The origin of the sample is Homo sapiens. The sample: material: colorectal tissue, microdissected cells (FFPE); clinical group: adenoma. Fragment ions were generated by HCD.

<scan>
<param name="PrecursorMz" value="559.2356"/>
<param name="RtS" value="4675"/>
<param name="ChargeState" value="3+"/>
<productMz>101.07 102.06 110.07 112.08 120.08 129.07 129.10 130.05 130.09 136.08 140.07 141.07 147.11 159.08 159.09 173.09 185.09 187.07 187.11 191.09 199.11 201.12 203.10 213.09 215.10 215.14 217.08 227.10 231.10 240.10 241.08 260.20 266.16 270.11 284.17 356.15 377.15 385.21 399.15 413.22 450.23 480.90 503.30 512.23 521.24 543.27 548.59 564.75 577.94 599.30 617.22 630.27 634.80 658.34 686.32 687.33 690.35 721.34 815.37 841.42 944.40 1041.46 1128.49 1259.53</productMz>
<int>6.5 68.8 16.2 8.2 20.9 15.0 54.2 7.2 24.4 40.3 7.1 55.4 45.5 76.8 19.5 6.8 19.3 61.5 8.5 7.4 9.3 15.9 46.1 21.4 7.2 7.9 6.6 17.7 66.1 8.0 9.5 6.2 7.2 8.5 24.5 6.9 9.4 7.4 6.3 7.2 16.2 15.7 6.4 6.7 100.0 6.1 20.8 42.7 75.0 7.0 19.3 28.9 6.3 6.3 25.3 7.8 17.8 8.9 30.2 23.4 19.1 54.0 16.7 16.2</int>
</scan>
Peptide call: GETEMSPEESWEHK
Certainty: very strong
Modified residues: none | Molecular formula: C70H102N18O28S | Calculated monoisotopic mass: 1674.6832 Da | Precursor mass error: +1.1 ppm | Backbone bonds with an ion: 11 of 13 | Measured neutral mass: 1674.685 Da | Order taken from the database: G1-E2, T3-E4
Peak annotations:
102.06 Imm-E
110.07 Imm-H
129.10 y1-H2O
130.09 y1-NH3
147.11 y1
159.08 a2
159.09 Imm-W
185.09 int SP
187.07 b2
199.11 int PE-CO
203.10 int ET-CO
213.09 int ET-H2O
217.08 int ES
227.10 int PE
231.10 int ET
266.16 y2-H2O
270.11 b3-H2O
284.17 y2
356.15 int PEE
399.15 b4-H2O
413.22 y3
512.23 y8-H2O++
521.24 y8++
564.75 y9++
599.30 y4
617.22 b6-H2O
630.27 y10++
686.32 y5
815.37 y6
944.40 y7
1041.46 y8
1128.49 y9
1259.53 y10